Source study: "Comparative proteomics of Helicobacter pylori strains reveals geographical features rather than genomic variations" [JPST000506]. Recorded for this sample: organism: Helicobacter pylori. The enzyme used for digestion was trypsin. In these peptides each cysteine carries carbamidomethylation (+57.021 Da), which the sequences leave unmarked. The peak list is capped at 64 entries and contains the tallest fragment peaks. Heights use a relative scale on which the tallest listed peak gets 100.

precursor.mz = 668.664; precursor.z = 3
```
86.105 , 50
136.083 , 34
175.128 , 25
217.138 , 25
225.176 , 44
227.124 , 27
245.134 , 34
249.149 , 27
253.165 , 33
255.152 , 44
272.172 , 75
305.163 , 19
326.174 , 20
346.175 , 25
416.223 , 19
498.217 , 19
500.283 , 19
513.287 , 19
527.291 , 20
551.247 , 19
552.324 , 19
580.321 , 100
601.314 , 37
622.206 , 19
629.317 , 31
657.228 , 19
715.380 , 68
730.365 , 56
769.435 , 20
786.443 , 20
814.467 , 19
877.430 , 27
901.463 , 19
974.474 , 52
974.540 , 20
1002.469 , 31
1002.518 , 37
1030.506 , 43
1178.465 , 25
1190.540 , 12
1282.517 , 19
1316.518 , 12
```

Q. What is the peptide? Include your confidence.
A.
1. RIYFYASEPFTEVEPR, 99%

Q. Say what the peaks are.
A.
- b3^2, 217.14
- b2-NH3, 253.17
- y2-NH3, 255.15
- y2, 272.17
- internal VEP, 326.17
- internal PFT, 346.18
- b3-NH3, 416.22
- y4, 500.28
- a4, 552.32
- b4, 580.32
- y5, 629.32
- y6, 730.37
- y7, 877.43
- b7, 901.46
- y8, 974.47
- b8, 1030.51
- y10, 1190.54

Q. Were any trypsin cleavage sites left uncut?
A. 1 missed, following R1.

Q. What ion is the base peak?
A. mz=580.321; ion=b4; description=the first 4 residues (RIYF), charge 1+